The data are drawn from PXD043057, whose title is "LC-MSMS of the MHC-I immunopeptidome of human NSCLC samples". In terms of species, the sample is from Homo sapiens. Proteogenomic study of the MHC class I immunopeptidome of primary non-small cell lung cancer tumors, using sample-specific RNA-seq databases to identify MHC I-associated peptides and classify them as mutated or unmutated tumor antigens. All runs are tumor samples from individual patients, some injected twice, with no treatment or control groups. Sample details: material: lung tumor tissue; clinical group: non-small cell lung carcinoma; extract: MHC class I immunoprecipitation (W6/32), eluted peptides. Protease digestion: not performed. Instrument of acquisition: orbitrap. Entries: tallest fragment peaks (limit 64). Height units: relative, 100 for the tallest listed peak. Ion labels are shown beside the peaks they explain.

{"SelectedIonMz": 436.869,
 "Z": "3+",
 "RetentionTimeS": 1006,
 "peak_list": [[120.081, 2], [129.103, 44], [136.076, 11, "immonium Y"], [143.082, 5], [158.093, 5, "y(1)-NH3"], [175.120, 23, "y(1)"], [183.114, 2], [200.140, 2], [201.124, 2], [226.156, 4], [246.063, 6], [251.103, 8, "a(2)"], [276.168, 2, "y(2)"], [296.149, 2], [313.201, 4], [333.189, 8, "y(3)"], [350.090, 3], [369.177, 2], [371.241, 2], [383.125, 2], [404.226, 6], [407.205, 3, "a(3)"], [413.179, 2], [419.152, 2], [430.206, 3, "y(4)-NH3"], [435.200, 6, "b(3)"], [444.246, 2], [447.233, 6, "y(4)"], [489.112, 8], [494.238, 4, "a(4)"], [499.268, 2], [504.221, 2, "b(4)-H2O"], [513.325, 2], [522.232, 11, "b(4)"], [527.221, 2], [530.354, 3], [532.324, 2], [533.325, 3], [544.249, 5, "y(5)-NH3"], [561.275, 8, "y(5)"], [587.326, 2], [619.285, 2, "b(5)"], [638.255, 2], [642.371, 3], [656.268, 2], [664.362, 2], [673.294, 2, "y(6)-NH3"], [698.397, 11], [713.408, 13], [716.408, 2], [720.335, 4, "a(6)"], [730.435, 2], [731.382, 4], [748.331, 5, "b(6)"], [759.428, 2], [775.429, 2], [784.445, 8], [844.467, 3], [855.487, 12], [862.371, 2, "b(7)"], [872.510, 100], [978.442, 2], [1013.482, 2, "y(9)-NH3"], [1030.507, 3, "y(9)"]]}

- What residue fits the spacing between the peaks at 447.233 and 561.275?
  The interval measures 114.042 and matches asparagine (N), residue mass 114.043.

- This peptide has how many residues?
  It contains 11 residues.

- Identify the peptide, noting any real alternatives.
  DYRSPENNGTR [99%]